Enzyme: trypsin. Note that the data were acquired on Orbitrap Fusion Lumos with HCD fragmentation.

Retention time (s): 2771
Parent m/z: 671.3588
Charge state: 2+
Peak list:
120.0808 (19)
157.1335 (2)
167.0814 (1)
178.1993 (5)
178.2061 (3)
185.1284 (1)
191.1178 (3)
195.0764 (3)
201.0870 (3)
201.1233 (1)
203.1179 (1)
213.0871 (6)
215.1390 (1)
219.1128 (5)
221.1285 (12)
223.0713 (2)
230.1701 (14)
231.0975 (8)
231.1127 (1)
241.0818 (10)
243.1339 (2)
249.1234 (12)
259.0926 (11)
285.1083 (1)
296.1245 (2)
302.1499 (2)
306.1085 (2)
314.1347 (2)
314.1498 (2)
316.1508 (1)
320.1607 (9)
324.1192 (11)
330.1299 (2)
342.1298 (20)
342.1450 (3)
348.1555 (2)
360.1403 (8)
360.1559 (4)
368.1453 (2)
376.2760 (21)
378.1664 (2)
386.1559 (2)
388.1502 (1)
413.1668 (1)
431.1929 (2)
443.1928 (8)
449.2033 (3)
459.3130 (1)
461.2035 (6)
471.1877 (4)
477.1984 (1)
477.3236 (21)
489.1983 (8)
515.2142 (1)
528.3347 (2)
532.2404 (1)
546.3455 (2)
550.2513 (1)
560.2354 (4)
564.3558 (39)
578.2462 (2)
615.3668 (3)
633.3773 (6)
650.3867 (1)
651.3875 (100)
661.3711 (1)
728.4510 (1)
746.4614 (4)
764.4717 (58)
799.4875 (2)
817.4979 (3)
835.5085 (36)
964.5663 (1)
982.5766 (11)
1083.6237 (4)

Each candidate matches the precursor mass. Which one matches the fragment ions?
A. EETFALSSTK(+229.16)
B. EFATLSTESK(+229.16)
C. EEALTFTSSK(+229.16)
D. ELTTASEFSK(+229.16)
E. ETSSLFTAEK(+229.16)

A, which is EETFALSSTK(+229.16). Matched b and y ions: 11 for A, 3 for B, 5 for C, 2 for D and 2 for E.

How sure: almost certain
Assignments:
120.0808 imm F
157.1335 AL-CO internal
185.1284 AL internal
191.1178 FA-CO internal
201.1233 LS internal
219.1128 FA internal
221.1285 TF-CO internal
230.1701 tag ion
231.0975 a2+
231.1127 TF-H2O internal
241.0818 b2-H2O+
249.1234 TF internal
259.0926 b2+
302.1499 TFA-H2O internal
320.1607 TFA internal
342.1298 b3-H2O+
360.1403 b3+
360.1559 ETF-H2O internal
376.2760 y1+
378.1664 ETF internal
449.2033 ETFA internal
459.3130 y2-H2O+
477.3236 y2+
489.1983 b4-H2O+
546.3455 y3-H2O+
550.2513 a5+
560.2354 b5-H2O+
564.3558 y3+
578.2462 b5+
633.3773 y4-H2O+
651.3875 y4+
746.4614 y5-H2O+
764.4717 y5+
817.4979 y6-H2O+
835.5085 y6+
964.5663 y7-H2O+
982.5766 y7+
1083.6237 y8+